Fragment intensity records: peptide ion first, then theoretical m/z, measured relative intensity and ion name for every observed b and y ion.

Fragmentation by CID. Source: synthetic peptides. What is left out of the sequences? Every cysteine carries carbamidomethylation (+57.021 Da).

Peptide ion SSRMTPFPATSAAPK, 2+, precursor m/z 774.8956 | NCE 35
244.166:16.00 (y2)
315.203:5.00 (y3)
331.172:4.00 (b3)
386.240:3.00 (y4)
445.243:2.00 (y9++)
452.721:2.00 (b8++)
462.213:1.00 (b4)
473.272:4.00 (y5)
488.239:1.00 (b9++)
538.763:3.00 (b10++)
563.261:7.00 (b5)
574.320:5.00 (y6)
582.279:2.00 (b11++)
609.813:3.00 (y12++)
617.798:4.00 (b12++)
645.357:2.00 (y7)
653.316:4.00 (b13++)
660.313:2.00 (b6)
687.864:2.00 (y13++)
701.843:1.00 (b14++)
731.380:3.00 (y14++)
742.409:100.00 (y8)
807.382:26.00 (b7)
889.478:1.00 (y9)
904.435:2.00 (b8)
975.472:8.00 (b9)
986.531:15.00 (y10)
1076.519:6.00 (b10)
1087.578:6.00 (y11)
1163.551:3.00 (b11)
1218.619:5.00 (y12)
1234.589:14.00 (b12)
1305.626:99.02 (b13)

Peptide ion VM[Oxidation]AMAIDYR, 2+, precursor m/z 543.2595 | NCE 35
175.119:1.00 (y1)
247.111:18.99 (b2)
318.148:16.00 (b3)
319.169:3.00 (y5++)
338.182:58.01 (y2)
449.189:12.00 (b4)
453.209:14.00 (y3)
493.725:16.00 (y8++)
520.226:10.00 (b5)
566.293:15.00 (y4)
633.310:12.00 (b6)
637.330:31.01 (y5)
748.337:35.01 (b7)
768.371:25.00 (y6)
839.408:100.00 (y7)
911.400:2.00 (b8)
986.443:2.00 (y8)

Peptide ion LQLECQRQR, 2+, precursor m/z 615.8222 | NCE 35
175.119:6.06 (y1)
242.150:63.62 (b2)
294.172:3.03 (y4++)
303.178:27.27 (y2)
355.234:19.70 (b3)
374.188:100.00 (y5++)
438.709:12.12 (y6++)
459.279:6.06 (y3)
464.737:3.03 (b7++)
484.277:9.09 (b4)
495.251:31.81 (y7++)
528.766:4.54 (b8++)
559.280:25.76 (y8++)
587.337:12.12 (y4)
644.307:3.03 (b5)
747.368:18.18 (y5)
772.366:3.03 (b6)
876.410:6.06 (y6)
928.467:39.40 (b7)
989.495:9.09 (y7)
1056.526:43.95 (b8)

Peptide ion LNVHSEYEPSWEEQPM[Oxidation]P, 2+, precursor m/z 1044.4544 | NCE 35
360.159:27.00 (y3)
464.262:1.00 (b4)
488.217:2.00 (y4)
617.260:3.00 (y5)
680.336:3.00 (b6)
746.303:6.00 (y6)
800.849:1.00 (b13++)
843.400:14.00 (b7)
864.879:3.00 (b14++)
881.357:2.00 (y14++)
913.405:6.00 (b15++)
930.891:2.00 (y15++)
932.382:4.00 (y7)
972.442:83.01 (b8)
986.923:100.00 (b16++)
987.912:20.00 (y16++)
1019.414:1.00 (y8)
1069.495:2.00 (b9)
1116.467:60.99 (y9)
1156.527:4.00 (b10)
1245.509:8.00 (y10)
1342.606:18.99 (b11)
1408.573:2.00 (y11)
1471.649:11.00 (b12)
1600.691:11.00 (b13)
1728.750:52.98 (b14)

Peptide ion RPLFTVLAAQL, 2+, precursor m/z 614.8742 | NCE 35
254.161:1.00 (b2)
260.160:10.00 (y2)
331.198:6.00 (y3)
357.719:1.00 (b6++)
367.245:1.00 (b3)
402.235:6.00 (y4)
414.261:5.00 (b7++)
449.779:43.99 (b8++)
485.298:52.98 (b9++)
514.314:6.00 (b4)
515.319:12.00 (y5)
549.327:100.00 (b10++)
714.430:16.00 (b6)
715.435:7.00 (y7)
827.514:29.00 (b7)
898.551:34.01 (b8)
969.588:39.99 (b9)
1097.647:3.00 (b10)

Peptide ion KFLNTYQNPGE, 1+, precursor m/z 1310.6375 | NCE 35
503.298:2.00 (b4)
604.345:5.00 (b5)
767.409:14.00 (b6)
808.347:2.00 (y7)
895.467:33.01 (b7)
922.390:2.00 (y8)
1009.510:100.00 (b8)
1035.474:3.00 (y9)
1106.563:8.00 (b9)
1163.584:18.99 (b10)
1182.543:3.00 (y10)

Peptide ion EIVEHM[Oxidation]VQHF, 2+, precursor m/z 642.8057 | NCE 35
243.134:11.00 (b2)
303.145:30.00 (y2)
304.656:2.00 (b5++)
339.157:1.00 (y5++)
342.202:5.00 (b3)
378.173:3.00 (b6++)
407.687:18.01 (y6++)
431.204:15.00 (y3)
471.245:13.00 (b4)
472.208:9.00 (y7++)
491.737:2.00 (b8++)
521.742:54.98 (y8++)
530.272:16.00 (y4)
560.266:100.00 (b9++)
578.284:18.01 (y9++)
608.304:18.01 (b5)
677.308:17.00 (y5)
755.339:8.00 (b6)
814.366:36.01 (y6)
854.408:13.00 (b7)
943.409:23.00 (y7)
982.466:39.99 (b8)
1042.477:12.00 (y8)

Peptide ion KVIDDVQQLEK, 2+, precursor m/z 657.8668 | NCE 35
228.171:8.00 (b2)
276.155:7.00 (y2)
323.182:8.00 (y5++)
341.255:10.00 (b3)
389.239:9.00 (y3)
399.721:1.00 (b7++)
456.282:38.99 (b4)
463.751:3.00 (b8++)
517.298:11.00 (y4)
544.285:3.00 (y9++)
571.309:18.99 (b5)
584.814:3.00 (b10++)
593.819:2.00 (y10++)
645.357:12.00 (y5)
670.377:9.00 (b6)
744.425:34.01 (y6)
798.436:10.00 (b7)
859.452:64.01 (y7)
926.494:12.00 (b8)
974.479:49.00 (y8)
1039.578:13.00 (b9)
1087.563:100.00 (y9)
1168.621:17.00 (b10)
1186.631:42.99 (y10)